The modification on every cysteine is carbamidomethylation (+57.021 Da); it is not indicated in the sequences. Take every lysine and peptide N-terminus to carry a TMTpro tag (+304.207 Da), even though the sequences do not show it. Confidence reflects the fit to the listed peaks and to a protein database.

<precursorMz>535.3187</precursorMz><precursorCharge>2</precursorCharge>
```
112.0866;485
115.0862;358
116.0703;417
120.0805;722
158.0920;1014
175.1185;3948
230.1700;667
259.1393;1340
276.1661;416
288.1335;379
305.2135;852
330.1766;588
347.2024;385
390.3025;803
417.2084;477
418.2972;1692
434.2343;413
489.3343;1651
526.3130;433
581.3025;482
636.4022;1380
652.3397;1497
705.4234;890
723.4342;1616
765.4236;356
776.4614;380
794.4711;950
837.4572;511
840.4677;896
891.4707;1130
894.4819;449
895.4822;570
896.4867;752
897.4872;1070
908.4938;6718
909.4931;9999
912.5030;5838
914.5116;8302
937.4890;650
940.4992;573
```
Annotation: 175.1185 [y1 +R]; 276.1661 [y2 +T]; 347.2024 [y3 +A]; 434.2343 [y4 +S]; 581.3025 [y5 +F]; 652.3397 [y6 +A]; 418.2972 [b1 +I]; 489.3343 [b2 +A]; 636.4022 [b3 +F]; 723.4342 [b4 +S]; 794.4711 [b5 +A]; 158.0920 [y1-NH3]; 259.1393 [y2-NH3]; 330.1766 [y3-NH3]; 417.2084 [y4-NH3]; 705.4234 [b4-H2O]; 776.4614 [b5-H2O]; 390.3025 [a1]; 526.3130 [precursor-H2O(2+)]; 112.0866 [R-NH3 immonium]; 120.0805 [F immonium]; 305.2135 [tag ion]
First choice: IAFSATR
Probability: 99%
Formula: C42[13C]7H81N11[15N]2O13; Monoisotopic mass: 1068.6252 Da; Bonds covered: 6 of 6; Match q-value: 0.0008; Protein match: Complement C1q subcomponent subunit B (C1QB, P02746)

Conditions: Organism: Homo sapiens. Proteins were digested with trypsin. Mass spectrometer: Orbitrap Exploris 480. Fragmentation method: HCD.